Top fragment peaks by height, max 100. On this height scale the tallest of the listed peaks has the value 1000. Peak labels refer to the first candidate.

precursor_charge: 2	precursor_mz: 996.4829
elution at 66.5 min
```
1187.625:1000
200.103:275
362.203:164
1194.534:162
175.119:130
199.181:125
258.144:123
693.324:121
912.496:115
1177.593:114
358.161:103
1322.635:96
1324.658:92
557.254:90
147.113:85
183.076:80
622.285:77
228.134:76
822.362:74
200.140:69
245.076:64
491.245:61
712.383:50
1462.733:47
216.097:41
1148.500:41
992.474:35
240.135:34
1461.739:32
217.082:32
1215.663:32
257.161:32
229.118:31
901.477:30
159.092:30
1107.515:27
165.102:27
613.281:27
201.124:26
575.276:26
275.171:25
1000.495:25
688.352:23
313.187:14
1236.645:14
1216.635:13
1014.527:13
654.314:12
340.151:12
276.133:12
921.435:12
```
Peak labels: y_1 = 147.113, y_2 = 275.171, y_3 = 362.203, y_4 = 491.245, y_5 = 622.285, y_6 = 693.324, y_7 = 822.362, y_8 = 921.435, y_9 = 992.474, y_11 = 1194.534, y_12 = 1322.635, b_2 = 200.103, b_3 = 313.187, b_5 = 557.254, b_9 = 1000.495, y_2-H2O = 257.161, y_2-NH3 = 258.144, b_2-NH3 = 183.076, LDE-H2O internal = 340.151, LDE internal = 358.161
Suggested sequence: AQLDELKSDAVEAMESQK
Assignment confidence: high
Other contenders: none
Monoisotopic mass: 1990.9517 Da
Precursor mass error: -0.2 ppm
Explained intensity: 41%
Bond coverage: 14 of 17
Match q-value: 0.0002
Residues the ladder does not order: A1-Q2, D4-E5, S8-D9

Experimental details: The specimen is from Arabidopsis thaliana. The sample: strain: Col-0; material: roots; treatment: naphthyl acetic acid; dose: 5 µM; time: 3 days after treatment (17 days growth); medium: 0.3x Murashige and Skoog, 1% sucrose, liquid; extract: anti-GFP co-immunoprecipitation of crosslinked microsomes. The enzyme used for digestion was trypsin. Spectra were acquired on Q Exactive.